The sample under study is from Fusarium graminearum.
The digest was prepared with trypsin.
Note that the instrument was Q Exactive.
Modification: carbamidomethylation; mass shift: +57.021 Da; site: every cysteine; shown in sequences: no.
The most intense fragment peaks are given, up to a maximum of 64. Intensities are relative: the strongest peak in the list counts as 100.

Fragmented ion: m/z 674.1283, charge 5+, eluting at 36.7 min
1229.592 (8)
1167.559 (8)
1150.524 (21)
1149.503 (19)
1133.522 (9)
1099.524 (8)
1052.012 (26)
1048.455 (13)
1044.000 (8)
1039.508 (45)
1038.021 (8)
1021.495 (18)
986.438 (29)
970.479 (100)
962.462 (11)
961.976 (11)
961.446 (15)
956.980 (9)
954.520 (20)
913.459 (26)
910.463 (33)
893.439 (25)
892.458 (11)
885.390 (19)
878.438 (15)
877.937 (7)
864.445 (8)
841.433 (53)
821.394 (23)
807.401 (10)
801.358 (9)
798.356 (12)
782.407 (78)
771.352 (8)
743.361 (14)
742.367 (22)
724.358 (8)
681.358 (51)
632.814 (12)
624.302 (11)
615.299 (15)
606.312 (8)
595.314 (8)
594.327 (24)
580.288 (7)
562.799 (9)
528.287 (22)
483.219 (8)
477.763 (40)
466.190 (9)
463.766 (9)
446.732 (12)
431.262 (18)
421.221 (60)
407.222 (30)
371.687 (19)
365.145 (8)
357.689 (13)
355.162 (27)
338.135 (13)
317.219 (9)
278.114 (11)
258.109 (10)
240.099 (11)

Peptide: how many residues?
It contains 31 residues.

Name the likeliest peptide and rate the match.
KQGHGSFVITSSMSGHIANYPQEQTSYNVAK
Conf.: 99%
Next best: nothing close

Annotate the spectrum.
internal QE-H2O = 240.10, internal QE = 258.11, internal NY = 278.11, y3 = 317.22, internal PQE = 355.16, internal SYN = 365.15, b7²⁺ = 371.69, b8²⁺ = 421.22, y4 = 431.26, y8-H2O²⁺ = 446.73, b9²⁺ = 477.76, internal PQEQ = 483.22, b10²⁺ = 528.29, b11-H2O²⁺ = 562.80, y5 = 594.33, b12-H2O²⁺ = 606.31, y11-NH3²⁺ = 624.30, y11²⁺ = 632.81, y6 = 681.36, b14²⁺ = 724.36, b7 = 742.37, y7 = 782.41, b16²⁺ = 821.39, b8 = 841.43, b17²⁺ = 877.94, b17²⁺ 13C = 878.44, y8-H2O = 892.46, y8-NH3 = 893.44, y8 = 910.46, b18²⁺ = 913.46, b9 = 954.52, b19²⁺ = 970.48, y9-H2O = 1021.50, y9 = 1039.51, b20²⁺ = 1052.01, y10 = 1167.56

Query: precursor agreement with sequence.
The mass error is -1.4 ppm, as the calculated m/z is 674.1293.